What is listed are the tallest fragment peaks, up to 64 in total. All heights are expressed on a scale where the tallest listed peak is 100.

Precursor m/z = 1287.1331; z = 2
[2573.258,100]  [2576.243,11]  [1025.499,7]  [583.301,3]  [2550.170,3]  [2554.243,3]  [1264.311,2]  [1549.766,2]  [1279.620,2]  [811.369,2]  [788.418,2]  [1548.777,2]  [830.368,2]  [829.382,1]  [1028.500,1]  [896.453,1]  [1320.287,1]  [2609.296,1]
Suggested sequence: ESGPVLDMPVPSSFNDITQEAALR [60%]
Matched peaks:
[2573.258,100] [precursor]  [2576.243,11] [?]  [1025.499,7] [b10]  [583.301,3] [b6]  [2550.170,3] [?]  [2554.243,3] [?]  [1264.311,2] [?]  [1549.766,2] [?]  [1279.620,2] [?]  [811.369,2] [b8-H2O]  [788.418,2] [y7]  [1548.777,2] [y14]  [830.368,2] [?]  [829.382,1] [b8]  [1028.500,1] [?]  [896.453,1] [?]  [1320.287,1] [?]  [2609.296,1] [?]

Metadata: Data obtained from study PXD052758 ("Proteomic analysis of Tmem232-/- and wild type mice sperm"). The sample material stems from Mus musculus. Sample details: material: sperm from caudal epididymis; time: 8 weeks old; multiplexed genotypes: Tmem232 knockout and wild type. Digestion of the proteins employed trypsin. Spectra were acquired on timsTOF Pro. The software merged each recognised isotope cluster into one peak at charge 1.